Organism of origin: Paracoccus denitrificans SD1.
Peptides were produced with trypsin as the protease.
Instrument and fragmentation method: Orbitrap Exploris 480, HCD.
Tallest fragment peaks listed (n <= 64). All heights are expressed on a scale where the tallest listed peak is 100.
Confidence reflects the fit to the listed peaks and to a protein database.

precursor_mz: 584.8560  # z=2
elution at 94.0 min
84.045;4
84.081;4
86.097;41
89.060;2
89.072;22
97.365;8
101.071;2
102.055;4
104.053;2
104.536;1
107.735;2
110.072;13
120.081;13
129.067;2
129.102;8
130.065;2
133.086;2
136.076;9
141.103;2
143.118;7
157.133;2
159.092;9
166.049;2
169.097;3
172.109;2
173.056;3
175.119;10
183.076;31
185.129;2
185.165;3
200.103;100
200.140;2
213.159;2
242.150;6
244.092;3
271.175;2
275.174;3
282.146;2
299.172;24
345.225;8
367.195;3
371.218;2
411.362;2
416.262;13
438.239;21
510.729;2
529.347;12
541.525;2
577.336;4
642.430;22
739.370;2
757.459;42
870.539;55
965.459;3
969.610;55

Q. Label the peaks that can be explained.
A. y1 at 175.119; y3 at 345.225; y4 at 416.262; y5 at 529.347; y6 at 642.430; y7 at 757.459; y8 at 870.539; y9 at 969.610; b2 at 200.103; b3 at 299.172; b2-NH3 at 183.076; b3-NH3 at 282.146; a2 at 172.109; a3 at 271.175; int AG at 129.067; int LA-CO at 157.133; int LA at 185.129; int VL-CO at 185.165; int VL at 213.159; int LAG at 242.150; immonium Q-NH3 at 84.045; immonium L/I at 86.097; immonium Q at 101.071

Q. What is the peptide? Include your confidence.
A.
  AQVLDLLAGLR, 99%

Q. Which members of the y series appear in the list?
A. y1, y3, y4, y5, y6, y7, y8 and y9.

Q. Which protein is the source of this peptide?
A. ABC transporter related protein (Pden_0800, A1B068), residues 450 to 460.

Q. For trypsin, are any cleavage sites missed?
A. No.

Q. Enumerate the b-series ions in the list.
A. b2 and b3.